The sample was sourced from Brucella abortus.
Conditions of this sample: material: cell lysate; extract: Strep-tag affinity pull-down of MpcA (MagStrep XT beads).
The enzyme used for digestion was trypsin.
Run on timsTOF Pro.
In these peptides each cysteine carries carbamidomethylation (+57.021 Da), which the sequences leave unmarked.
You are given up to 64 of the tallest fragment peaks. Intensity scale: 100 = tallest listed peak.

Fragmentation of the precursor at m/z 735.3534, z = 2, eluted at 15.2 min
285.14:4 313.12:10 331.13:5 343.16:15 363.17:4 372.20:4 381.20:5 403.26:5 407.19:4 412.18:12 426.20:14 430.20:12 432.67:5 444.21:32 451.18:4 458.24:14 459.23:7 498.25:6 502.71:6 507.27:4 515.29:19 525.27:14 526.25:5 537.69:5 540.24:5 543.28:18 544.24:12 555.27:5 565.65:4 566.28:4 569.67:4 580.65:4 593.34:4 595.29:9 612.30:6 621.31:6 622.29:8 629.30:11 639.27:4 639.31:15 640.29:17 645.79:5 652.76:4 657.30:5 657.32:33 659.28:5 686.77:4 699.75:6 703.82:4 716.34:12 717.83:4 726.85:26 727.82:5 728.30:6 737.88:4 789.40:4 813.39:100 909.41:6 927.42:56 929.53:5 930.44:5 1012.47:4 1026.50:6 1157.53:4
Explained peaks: {"458.24": "y4", "629.30": "y6 +GN", "716.34": "y7 +S", "813.39": "y8 +P", "407.19": "y8(2+)", "927.42": "y9 +N", "1026.50": "y10 +V", "621.31": "y12(2+) +NT", "343.16": "b3 +IDN", "444.21": "b4 +T", "543.28": "b5 +V", "657.32": "b6 +N", "1012.47": "b10", "909.41": "y9-18", "555.27": "y11-18(2+)", "612.30": "y12-18(2+)", "426.20": "b4-18", "525.27": "b5-18", "526.25": "b5-17", "639.31": "b6-18", "640.29": "b6-17", "515.29": "a5", "726.85": "precursor-17(2+)", "331.13": "internal DNT", "430.20": "internal DNTV"}
Top candidate: IDNTVNPSGNPADR
ID confidence: very strong, 99%
Close rivals: none close
Formula: C59H96N20O24
Monoisotopic mass: 1468.6906 Da
Matched intensity: 68%
Backbone bonds with an ion: 8 of 13
Protein's organism: Brucella abortus